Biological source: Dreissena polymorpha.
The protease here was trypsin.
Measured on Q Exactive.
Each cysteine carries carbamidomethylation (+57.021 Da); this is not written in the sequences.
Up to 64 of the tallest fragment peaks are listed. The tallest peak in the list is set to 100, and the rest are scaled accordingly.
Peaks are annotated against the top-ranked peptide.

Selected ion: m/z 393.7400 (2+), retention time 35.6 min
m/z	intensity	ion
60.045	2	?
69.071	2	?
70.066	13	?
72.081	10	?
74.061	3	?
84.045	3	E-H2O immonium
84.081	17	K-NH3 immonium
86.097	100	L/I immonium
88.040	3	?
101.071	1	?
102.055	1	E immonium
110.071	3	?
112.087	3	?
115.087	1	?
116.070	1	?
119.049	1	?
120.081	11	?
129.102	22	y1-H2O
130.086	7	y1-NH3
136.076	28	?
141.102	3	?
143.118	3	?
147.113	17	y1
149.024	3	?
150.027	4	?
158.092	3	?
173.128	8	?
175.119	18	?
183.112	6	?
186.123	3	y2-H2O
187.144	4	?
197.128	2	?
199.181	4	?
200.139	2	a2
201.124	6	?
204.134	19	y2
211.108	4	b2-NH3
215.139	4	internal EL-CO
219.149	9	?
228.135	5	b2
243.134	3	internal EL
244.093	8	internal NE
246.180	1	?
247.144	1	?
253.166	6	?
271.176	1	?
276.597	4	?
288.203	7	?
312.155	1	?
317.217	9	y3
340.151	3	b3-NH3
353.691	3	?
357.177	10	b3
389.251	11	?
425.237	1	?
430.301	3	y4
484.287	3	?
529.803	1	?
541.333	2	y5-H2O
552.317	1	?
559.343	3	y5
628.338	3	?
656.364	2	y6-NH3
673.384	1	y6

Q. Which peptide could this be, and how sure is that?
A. LNELIGK, high
Further peaks fit a co-eluting peptide: IRVDSGYTIR, 3+, precursor 393.89. Ions: y1 175.119, y2 288.203, y3 389.251, b4 484.287, y4 552.317, b6 628.338